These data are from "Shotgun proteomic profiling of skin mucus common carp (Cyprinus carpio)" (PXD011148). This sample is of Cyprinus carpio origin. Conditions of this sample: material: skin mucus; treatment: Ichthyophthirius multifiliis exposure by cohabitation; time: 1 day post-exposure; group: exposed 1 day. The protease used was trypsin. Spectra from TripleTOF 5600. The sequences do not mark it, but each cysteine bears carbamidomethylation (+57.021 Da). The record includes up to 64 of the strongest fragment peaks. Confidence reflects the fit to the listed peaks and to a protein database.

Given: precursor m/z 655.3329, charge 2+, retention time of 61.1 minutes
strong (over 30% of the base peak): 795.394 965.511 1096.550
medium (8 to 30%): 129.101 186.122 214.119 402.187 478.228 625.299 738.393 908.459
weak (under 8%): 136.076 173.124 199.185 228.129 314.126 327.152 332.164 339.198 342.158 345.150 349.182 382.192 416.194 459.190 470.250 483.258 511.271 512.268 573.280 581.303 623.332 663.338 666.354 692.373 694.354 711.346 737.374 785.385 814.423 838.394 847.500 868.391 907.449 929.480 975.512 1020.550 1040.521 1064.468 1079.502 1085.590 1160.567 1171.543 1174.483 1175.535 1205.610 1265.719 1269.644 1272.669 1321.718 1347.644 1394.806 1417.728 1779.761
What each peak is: y3 at 349.18, y4 at 478.23, y5 at 625.30, y7 at 795.39, y9 at 965.51, y9^2 at 483.26, y10 at 1096.55, b2 at 214.12, b4 at 402.19, y10-NH3 at 1079.50, b3-H2O at 327.15, b8-H2O at 814.42, a2 at 186.12
Potential peptides:
1. NVMGIGLFESSR (confidence 99%)
Calculated monoisotopic mass: 1308.6496 Da | Precursor error: +1.2 ppm | Matched intensity: 56% | Measured neutral mass: 1308.651 Da